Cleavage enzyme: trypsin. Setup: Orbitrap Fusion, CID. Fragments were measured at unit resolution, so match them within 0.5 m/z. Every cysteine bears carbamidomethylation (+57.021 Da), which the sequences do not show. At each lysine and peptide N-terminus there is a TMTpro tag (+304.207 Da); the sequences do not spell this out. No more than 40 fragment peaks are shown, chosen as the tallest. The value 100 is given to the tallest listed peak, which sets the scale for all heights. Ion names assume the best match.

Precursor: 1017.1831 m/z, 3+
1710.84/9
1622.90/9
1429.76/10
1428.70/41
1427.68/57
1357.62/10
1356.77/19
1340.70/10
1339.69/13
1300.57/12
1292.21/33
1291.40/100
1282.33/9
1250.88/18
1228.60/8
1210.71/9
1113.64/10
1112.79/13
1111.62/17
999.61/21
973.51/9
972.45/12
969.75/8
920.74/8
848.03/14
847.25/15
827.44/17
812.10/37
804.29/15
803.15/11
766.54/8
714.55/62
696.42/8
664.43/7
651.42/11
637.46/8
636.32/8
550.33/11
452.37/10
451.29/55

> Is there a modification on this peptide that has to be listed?
Nope.

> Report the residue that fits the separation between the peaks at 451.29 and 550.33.
The spacing comes out at 99.04. That corresponds to valine (V), residue mass 99.07.

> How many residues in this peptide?
It contains 22 residues.

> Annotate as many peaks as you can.
y1 +K: 451.29
y2 +V: 550.33
y3 +T: 651.42
y4 +D: 766.54
y7 +TDE: 1111.62
y8 +V: 1210.71
y9 +E: 1339.69
y12 +PSV: 1622.90
y12^2: 812.10
b3 +DML: 664.43
b4 +Y: 827.44
b8: 1228.60
b9 +Q: 1356.77
b10 +A: 1427.68
b10^2: 714.55
b13 +PSV: 1710.84
b14^2 +E: 920.74
b20^2: 1250.88
b21^2 +V: 1300.57
y12-H2O^2: 803.15
b21-H2O^2: 1291.40
a3: 636.32
y13^2 or b13-H2O^2: 847.25
y1+i: 452.37
y7+i: 1112.79
y9+i: 1340.70
b9+i: 1357.62
b10+i: 1428.70

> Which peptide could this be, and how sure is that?
DMLYSAQDQAPSVEVTDEDTVK (near certain)

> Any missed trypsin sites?
No, none.

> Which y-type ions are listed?
y1, y2, y3, y4, y7, y8, y9 and y12.

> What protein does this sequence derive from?
Solute carrier family 53 member 1 (XPR1, Q9UBH6), residues 27 to 48.

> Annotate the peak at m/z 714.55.
The signal at m/z 714.55 is annotated b10^2: the first 10 residues (DMLYSAQDQA), charge 2+.